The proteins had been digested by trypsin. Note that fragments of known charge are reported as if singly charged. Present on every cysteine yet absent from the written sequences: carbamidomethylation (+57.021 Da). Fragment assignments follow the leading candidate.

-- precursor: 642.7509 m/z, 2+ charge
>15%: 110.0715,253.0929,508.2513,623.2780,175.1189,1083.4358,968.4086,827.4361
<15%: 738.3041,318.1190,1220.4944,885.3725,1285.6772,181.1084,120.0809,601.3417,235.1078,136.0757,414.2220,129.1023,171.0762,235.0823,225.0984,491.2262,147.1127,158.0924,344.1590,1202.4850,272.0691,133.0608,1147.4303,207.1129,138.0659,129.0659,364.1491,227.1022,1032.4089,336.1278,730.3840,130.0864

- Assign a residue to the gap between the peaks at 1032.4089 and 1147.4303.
  A residue mass of 115.0269, that of aspartate (D), matches the observed gap of 115.0214.

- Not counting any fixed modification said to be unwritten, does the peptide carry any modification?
  Yes. Mods: oxidation on M3 and deamidation on N5.

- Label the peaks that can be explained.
  175.1189 is y1 +R | 508.2513 is y4 +FGE | 623.2780 is y5 +D | 738.3041 is y6 +N[Deamidated] | 885.3725 is y7 +F | 1032.4089 is y8 +M[Oxidation] | 1147.4303 is y9 +D | 253.0929 is b2 +HD | 158.0924 is y1-NH3 | 344.1590 is y3-NH3 | 491.2262 is y4-NH3 | 968.4086 is y8-CH4SO | 1083.4358 is y9-CH4SO | 235.0823 is b2-H2O | 336.1278 is b3-CH4SO | 225.0984 is a2 | 110.0715 is H immonium | 120.0809 is F immonium

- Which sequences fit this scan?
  {"HDM[Oxidation]FN[Deamidated]DFGER": "confident"}